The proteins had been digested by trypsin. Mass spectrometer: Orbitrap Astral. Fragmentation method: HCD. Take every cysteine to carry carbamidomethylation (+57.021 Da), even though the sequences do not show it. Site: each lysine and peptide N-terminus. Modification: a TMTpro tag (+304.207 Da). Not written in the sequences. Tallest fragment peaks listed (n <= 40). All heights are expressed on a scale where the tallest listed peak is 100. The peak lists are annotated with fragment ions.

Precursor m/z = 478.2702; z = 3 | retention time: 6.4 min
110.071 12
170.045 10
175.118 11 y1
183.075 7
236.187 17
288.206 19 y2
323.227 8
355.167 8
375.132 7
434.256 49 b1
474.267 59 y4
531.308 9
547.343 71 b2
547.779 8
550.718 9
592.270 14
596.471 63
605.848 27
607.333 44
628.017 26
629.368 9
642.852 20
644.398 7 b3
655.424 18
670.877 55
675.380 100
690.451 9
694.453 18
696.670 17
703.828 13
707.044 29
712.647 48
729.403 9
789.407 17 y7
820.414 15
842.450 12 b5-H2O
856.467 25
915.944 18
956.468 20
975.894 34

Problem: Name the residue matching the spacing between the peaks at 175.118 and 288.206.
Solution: Gap: 113.088 | Match: leucine or isoleucine (L/I) | Residue mass: 113.084

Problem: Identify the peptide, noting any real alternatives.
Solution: ELPDTVGELR
Estimated probability: 99%

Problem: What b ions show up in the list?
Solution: b1, b2 and b3.

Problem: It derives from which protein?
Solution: E3 ubiquitin-protein ligase LRSAM1 (LRSAM1, Q6UWE0), residues 141 to 150.